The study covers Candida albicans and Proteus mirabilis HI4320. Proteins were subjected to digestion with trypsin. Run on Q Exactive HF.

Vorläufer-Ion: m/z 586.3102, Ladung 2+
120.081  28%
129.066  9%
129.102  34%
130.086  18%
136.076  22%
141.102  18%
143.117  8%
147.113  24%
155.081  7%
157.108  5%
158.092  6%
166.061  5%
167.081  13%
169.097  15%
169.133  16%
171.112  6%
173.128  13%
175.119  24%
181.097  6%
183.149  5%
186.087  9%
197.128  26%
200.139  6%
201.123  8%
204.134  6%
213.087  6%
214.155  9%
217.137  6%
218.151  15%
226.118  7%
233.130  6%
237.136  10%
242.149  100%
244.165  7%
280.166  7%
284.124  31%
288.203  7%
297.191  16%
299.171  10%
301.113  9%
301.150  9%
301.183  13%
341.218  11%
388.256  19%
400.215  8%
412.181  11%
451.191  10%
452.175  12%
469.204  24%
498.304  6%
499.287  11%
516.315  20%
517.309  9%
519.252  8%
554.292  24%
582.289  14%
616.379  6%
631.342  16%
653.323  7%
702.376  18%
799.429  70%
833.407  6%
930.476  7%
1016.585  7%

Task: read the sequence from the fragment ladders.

At charge 2+, a precursor m/z of 586.3102 gives a neutral mass of 1170.606 Da.

y ions, from the C-terminus, starting at water plus a proton (19.018):
y1 147.113: +128.095 = K
y2 218.151: +71.038 = A
y4 388.256: +170.105 = perhaps A + V, or G + L/I (order unknown)
y5 516.315: +128.059 = Q
y6 631.342: +115.027 = D
y7 702.376: +71.034 = A
y8 799.429: +97.053 = P
y9 930.476: +131.047 = M
Final y -> MH+: 241.14 = perhaps L/I + Q (order unknown)

The b ions, taken from the N-terminus, build up from a proton (1.007):
b? 129.066: +128.059 = perhaps Q, or A + G (order unknown)
b? 242.149: +113.083 = L/I

Putting the steps together: [128.059]LMPADQ[170.105]AK. This is not a full sequence. Read L as L or I.

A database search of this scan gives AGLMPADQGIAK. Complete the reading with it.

128.059 Da is AG, whose residues add up to 128.059.
170.105 Da is GI, whose residues add up to 170.106.
Calculated mass 1170.607 Da; observed 1170.606 Da.

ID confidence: near certain, 99%
Marked peaks: 129.066 = b2; 129.102 = y1-H2O; 130.086 = y1-NH3; 147.113 = y1; 200.139 = y2-H2O; 201.123 = y2-NH3; 214.155 = a3; 218.151 = y2; 242.149 = b3; 284.124 = internal-PAD; 299.171 = internal-QGI; 301.113 = internal-DQG; 388.256 = y4; 400.215 = y8 2+; 412.181 = internal-PADQ; 469.204 = internal-PADQG; 499.287 = y5-NH3; 516.315 = y5; 582.289 = internal-PADQGI; 631.342 = y6; 702.376 = y7; 799.429 = y8; 930.476 = y9